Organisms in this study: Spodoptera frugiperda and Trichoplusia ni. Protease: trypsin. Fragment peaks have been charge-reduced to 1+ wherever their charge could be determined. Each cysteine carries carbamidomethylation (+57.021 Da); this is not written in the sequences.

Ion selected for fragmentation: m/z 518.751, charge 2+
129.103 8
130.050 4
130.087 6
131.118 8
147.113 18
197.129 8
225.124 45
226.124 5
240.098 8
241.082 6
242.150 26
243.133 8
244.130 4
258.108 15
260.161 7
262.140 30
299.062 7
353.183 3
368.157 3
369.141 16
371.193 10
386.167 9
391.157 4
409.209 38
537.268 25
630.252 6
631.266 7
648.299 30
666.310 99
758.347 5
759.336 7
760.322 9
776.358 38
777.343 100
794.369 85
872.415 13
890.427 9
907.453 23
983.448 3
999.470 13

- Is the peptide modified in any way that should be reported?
  Yes, specifically acetylation on the N-terminus.

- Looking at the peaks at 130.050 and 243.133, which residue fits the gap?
  The gap amounts to 113.083; the matching residue is leucine or isoleucine (L/I) at residue mass 113.084.

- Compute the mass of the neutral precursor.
  Applying (m/z − 1.00728) × 2 yields 1035.487 Da.

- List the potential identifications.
  (+42.01)-SLQEQFDK
P(correct): 0.99

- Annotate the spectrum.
  147.113: y1+
262.140: y2+
409.209: y3+
537.268: y4+
666.310: y5+
794.369: y6+
907.453: y7+
130.050: b1+
243.133: b2+
371.193: b3+
129.103: y1-H2O+
130.087: y1-NH3+
244.130: y2-H2O+
648.299: y5-H2O+
776.358: y6-H2O+
777.343: y6-NH3+
890.427: y7-NH3+
225.124: b2-H2O+
353.183: b3-H2O+
240.098: int. QE-H2O
242.150: int. LQ
258.108: int. QE
368.157: int. QEQ-H2O
386.167: int. QEQ

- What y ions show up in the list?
  y1, y2, y3, y4, y5, y6 and y7.